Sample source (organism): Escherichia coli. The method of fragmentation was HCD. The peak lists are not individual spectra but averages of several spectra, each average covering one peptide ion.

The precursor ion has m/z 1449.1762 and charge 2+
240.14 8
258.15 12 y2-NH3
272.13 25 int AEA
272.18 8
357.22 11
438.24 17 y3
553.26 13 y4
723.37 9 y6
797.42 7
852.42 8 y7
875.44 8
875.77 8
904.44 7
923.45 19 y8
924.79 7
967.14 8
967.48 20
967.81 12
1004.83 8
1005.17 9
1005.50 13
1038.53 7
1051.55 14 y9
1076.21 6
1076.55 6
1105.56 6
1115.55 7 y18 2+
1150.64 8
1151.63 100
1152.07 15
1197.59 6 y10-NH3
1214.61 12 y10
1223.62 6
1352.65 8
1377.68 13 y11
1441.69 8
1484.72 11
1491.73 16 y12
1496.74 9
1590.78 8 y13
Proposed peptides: {"EVM(+15.99)EYHNFQLVNYYKAEAVDYQK": 0.99}
Modifications: oxidation on M3
Matched intensity: 36%
Protein match: Adenylosuccinate synthetase (purA, P0A7D4)
Taxon: Escherichia coli